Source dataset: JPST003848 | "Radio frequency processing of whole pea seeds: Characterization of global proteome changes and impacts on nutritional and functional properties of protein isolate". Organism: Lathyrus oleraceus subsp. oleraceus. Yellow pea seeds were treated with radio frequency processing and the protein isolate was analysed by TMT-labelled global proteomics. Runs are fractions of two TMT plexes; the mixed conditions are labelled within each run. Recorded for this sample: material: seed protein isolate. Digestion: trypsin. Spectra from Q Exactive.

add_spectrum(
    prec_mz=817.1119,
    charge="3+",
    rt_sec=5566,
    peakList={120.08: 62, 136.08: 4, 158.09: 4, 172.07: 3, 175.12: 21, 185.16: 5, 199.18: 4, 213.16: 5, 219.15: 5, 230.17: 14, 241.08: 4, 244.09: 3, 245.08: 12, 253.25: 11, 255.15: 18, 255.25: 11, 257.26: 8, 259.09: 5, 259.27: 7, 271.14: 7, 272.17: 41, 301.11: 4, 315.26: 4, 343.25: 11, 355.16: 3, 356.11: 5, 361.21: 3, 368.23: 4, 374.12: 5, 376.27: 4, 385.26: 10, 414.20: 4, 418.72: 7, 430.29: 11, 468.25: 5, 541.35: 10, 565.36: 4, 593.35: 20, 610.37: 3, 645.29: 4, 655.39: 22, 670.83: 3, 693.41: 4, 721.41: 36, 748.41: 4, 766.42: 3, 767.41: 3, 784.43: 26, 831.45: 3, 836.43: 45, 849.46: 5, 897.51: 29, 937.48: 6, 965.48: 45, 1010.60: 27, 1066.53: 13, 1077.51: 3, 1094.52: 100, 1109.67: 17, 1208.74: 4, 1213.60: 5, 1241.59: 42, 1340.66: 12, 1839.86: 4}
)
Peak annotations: 1094.52 [b7]; 120.08 [imm. F]; 965.48 [b6]; 836.43 [b5]; 1241.59 [b8]; 272.17 [y2]; 721.41 [b4]; 897.51 [y8]; 1010.60 [y9]; 784.43 [y7]; 655.39 [y6]; 175.12 [y1]; 593.35 [b3]; 255.15 [y2-NH3]; 1109.67 [y10]; 230.17 [intact tag]; 1066.53 [a7]; 1340.66 [b9]; 245.08 [int(DE)]; 343.25 [b1]; 430.29 [b2]; 541.35 [y5]; 385.26 [y3]; 271.14 [int(NGV)]; 937.48 [a6]; 374.12 [int(DEE)]; 259.09 [int(EE)]; 185.16 [int(VL-CO)]; 356.11 [int(DEE-H2O)]; 1213.60 [a8]; 213.16 [int(VL)]; 1208.74 [y11]; 158.09 [y1-NH3]; 368.23 [y3-NH3]; 693.41 [a4]; 301.11 [int(ENG)]; 241.08 [int(EE-H2O)]; 414.20 [int(LENG)]; 136.08 [imm. Y]; 315.26 [a1]; 565.36 [a3]; 767.41 [y7-NH3]; 244.09 [int(QD)]; 766.42 [y7-H2O]; 172.07 [int(NG)]
Peptide: (tmt)-LSYQDEEFVVLLENGVIPR 99%
Modified residues: a TMT 6/10/11-plex tag on the N-terminus
Calculated mass: 2448.3103 Da
Cleavages seen: 17 of 18
Protein: Probable N-acetyl-gamma-glutamyl-phosphate reductase, chloroplastic (KIW84_063014, A0A9D5A921)
Species: Pisum sativum
Neutral mass: 2448.314 Da